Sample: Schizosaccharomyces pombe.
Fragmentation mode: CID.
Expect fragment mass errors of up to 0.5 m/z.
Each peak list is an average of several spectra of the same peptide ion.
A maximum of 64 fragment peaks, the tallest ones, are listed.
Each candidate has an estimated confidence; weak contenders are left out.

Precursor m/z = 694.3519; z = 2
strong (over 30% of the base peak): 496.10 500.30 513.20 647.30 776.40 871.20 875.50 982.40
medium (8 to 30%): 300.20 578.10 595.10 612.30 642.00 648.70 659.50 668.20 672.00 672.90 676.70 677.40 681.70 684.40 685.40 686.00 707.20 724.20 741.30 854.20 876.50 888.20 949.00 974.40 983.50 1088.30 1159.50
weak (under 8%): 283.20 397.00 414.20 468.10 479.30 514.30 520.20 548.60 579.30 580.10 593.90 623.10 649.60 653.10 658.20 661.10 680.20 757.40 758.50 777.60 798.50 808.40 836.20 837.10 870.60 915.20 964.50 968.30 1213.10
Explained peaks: y4 = 500.30, y5 +F = 647.30, y6 +E = 776.40, y7 +V = 875.50, y8 +V = 974.40, y9 +N = 1088.30, y10 +A = 1159.50, b3 +NNA = 300.20, b4 +N = 414.20, b5 +V = 513.20, b6 +V = 612.30, b7 +E = 741.30, b8 +F = 888.20, b3-NH3 = 283.20, b4-NH3 = 397.00, b5-NH3 = 496.10, b6-NH3 = 595.10, b7-NH3 = 724.20, b9-NH3 = 968.30, b5 iso1 = 514.30, y6 iso1 = 777.60, y7 iso1 = 876.50
Peptide call: NNANVVEFPLDR [0.99]
Calculated mass: 1386.6892 Da
Explained intensity: 56%
Protein's organism: Schizosaccharomyces pombe